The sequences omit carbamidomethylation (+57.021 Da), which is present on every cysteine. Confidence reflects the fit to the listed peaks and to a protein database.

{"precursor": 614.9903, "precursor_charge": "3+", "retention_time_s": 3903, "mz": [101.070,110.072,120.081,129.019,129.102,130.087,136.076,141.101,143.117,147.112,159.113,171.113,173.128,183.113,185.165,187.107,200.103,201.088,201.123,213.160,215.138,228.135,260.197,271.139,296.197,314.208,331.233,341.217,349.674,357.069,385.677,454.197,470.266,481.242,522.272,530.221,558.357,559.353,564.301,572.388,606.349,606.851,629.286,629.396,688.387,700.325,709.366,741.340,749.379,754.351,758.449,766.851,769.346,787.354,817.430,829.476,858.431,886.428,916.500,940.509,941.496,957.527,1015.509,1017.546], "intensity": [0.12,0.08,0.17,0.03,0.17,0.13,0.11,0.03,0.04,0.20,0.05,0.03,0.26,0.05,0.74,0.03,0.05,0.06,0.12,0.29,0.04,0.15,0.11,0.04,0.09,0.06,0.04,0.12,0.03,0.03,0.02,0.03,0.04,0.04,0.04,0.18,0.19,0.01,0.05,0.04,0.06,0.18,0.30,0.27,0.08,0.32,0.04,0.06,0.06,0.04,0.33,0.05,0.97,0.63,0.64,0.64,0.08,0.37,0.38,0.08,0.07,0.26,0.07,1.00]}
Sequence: RDEEVASVQAEAAQVLK - very strong, 99%
Modifications: none
Molecular formula: C77H131N23O29
Monoisotopic mass: 1841.9483 Da
Error: +0.4 ppm
Matched intensity: 63%
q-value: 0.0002
From protein: Dynein heavy chain at 62B (Dhc62B, Q7KVA7)
Taxon: Drosophila melanogaster
Observed mass: 1841.949 Da
Peak assignments: 769.346 b7-H2O, 185.165 internal VL-CO, 829.476 y8, 787.354 b7, 886.428 b8, 758.449 y7, 700.325 b6, 629.286 b5, 213.160 internal VL, 629.396 y6, 957.527 y9, 147.112 y1, 558.357 y5, 530.221 b4, 129.102 y1-H2O, 228.135 internal VQ, 130.087 y1-NH3, 341.217 internal QVL, 101.070 imm. Q, 260.197 y2, 858.431 a8, 940.509 y9-NH3, 201.088 internal AE, 200.103 internal QA, 159.113 internal SV-CO, 143.117 internal VA-CO, 271.139 internal AAQ, 470.266 y9-H2O++, 171.113 internal VA, 187.107 internal SV

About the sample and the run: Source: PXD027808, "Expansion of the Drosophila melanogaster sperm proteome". The sample is from Drosophila melanogaster. Sample details: strain: w1118; material: sperm from seminal vesicles; time: 7 days old; medium: cornmeal medium. Enzyme used for proteolysis: trypsin. Instrument = Q Exactive.